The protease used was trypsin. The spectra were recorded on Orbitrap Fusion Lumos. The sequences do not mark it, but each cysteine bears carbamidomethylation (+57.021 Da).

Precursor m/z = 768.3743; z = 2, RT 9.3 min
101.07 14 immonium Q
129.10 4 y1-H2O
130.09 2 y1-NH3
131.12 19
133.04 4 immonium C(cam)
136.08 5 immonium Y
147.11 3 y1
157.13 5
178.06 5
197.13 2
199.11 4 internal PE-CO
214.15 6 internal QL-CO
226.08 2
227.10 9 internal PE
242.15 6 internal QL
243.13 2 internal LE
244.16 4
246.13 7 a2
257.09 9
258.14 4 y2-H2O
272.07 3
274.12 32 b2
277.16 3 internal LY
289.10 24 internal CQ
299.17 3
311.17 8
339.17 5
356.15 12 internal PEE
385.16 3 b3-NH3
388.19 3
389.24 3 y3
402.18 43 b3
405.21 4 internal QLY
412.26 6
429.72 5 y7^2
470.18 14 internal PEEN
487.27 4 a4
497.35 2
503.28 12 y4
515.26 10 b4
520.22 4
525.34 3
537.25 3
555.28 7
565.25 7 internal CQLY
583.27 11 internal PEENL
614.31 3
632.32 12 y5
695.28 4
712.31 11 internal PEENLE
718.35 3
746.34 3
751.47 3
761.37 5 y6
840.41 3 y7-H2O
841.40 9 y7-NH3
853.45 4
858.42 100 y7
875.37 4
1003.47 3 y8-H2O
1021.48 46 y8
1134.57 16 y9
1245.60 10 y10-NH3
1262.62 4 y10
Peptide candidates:
1. LCQLYPEENLEK (confident, 99%)
PTMs: only the fixed ones | Elemental formula: C67H106N16O23S | Monoisotopic mass: 1534.7337 Da | Share of listed intensity explained: 81% | Bond coverage: 9 of 11 | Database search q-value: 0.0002 | Stretches of unproven order: L1-C2, L10-E11